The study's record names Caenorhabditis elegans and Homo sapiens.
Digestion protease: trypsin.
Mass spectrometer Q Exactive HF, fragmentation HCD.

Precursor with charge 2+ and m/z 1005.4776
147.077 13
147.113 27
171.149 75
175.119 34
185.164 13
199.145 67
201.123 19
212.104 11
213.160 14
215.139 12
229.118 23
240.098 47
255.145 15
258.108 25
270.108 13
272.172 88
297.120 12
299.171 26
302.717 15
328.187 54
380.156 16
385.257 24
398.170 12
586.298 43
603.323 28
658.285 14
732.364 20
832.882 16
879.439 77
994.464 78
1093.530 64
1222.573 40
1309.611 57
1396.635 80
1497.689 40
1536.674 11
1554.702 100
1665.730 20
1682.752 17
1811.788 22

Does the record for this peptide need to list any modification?
Yes, it is modified: dioxidation on W14.

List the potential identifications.
* VVEQGTSSEVDFEW[Dioxidation]IPR 90%

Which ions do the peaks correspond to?
171.149 = a2; 175.119 = y1; 199.145 = b2; 201.123 = internal VE-CO; 229.118 = internal VE; 240.098 = internal EQ-H2O; 255.145 = y2-NH3; 258.108 = internal EQ; 272.172 = y2; 328.187 = b3; 385.257 = y3; 586.298 = y4-NH3; 603.323 = y4; 732.364 = y5; 832.882 = y14-H2O++; 879.439 = y6; 994.464 = y7; 1093.530 = y8; 1222.573 = y9; 1309.611 = y10; 1396.635 = y11; 1497.689 = y12; 1554.702 = y13; 1665.730 = y14-NH3; 1682.752 = y14; 1811.788 = y15